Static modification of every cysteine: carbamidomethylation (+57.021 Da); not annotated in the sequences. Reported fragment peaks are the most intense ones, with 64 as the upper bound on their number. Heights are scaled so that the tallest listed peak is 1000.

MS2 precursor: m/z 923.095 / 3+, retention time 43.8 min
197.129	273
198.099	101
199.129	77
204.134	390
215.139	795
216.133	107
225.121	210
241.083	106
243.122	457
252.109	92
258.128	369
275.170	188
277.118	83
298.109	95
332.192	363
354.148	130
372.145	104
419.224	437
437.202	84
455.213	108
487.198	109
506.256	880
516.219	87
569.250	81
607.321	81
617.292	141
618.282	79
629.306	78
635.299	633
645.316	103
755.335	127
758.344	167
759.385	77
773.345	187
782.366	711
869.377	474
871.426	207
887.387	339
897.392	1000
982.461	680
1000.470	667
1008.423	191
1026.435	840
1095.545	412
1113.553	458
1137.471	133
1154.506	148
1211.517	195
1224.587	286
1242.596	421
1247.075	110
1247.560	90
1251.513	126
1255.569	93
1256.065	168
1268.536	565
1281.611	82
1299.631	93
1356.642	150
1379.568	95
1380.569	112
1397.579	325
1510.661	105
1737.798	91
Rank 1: EKEIETYHNLLEGGQEDFESSGAGK
Confidence in the match: near certain
Modifications: none; Chemical formula: C118H179N31O46; Calculated mass: 2766.2620 Da; Explained intensity: 49%; Cleavages seen: 15 of 24; Organism: Homo sapiens
Marked peaks: 204.134 [y2] | 252.109 [internal HN] | 275.170 [y3] | 277.118 [internal FE] | 332.192 [y4] | 419.224 [y5] | 506.256 [y6] | 516.219 [internal TYHN] | 617.292 [y7-H2O] | 635.299 [y7] | 782.366 [y8] | 871.426 [b15++] | 897.392 [y9] | 1008.423 [y10-H2O] | 1026.435 [y10] | 1137.471 [y11-NH3] | 1211.517 [y12] | 1251.513 [y13-NH3] | 1255.569 [y23++] | 1256.065 [y23++ 13C] | 1268.536 [y13] | 1379.568 [y14-H2O] | 1380.569 [y14-H2O 13C] | 1397.579 [y14] | 1510.661 [y15] | 1737.798 [y17]

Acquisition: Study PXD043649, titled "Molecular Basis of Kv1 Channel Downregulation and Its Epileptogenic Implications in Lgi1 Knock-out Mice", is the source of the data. The sample derives from Mus musculus. Conditions of this sample: extract: anti-Kv1.2 immunoprecipitate (CHAPS-solubilised). Enzyme: trypsin. Note that the instrument was Q Exactive.